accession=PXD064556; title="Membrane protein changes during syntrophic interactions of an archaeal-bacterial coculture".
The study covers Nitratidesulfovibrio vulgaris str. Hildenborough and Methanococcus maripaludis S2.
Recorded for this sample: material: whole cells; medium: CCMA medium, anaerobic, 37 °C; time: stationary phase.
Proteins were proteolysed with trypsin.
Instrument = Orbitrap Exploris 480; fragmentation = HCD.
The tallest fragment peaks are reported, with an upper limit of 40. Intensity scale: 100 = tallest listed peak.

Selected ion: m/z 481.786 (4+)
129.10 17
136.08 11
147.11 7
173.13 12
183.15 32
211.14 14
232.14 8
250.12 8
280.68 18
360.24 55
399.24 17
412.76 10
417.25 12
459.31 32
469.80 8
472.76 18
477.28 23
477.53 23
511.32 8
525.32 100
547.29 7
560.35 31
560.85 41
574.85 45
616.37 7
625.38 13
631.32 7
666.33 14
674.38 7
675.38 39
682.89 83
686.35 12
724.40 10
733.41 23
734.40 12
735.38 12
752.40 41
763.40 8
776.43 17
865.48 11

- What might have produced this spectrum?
  RIEVGLRPQVTDTVGRK
How sure: 0.99

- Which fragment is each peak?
  129.10: y1-H2O
147.11: y1
280.68: y5^2
360.24: y3
399.24: b3
412.76: b7^2
417.25: b11^3
459.31: y4
477.28: parent-H2O^4
477.53: parent-NH3^4
525.32: b9^2
560.35: y5
574.85: b10^2
616.37: b11-H2O^2
625.38: b11^2
674.38: b12-NH3^2
675.38: y6
682.89: b12^2
724.40: b13-H2O^2
733.41: b13^2
776.43: y7

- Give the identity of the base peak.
  The peak at m/z 525.32 belongs to b9^2, i.e. the first 9 residues (RIEVGLRPQ), charge 2+.

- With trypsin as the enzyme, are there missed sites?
  2 altogether: after R1 and R16.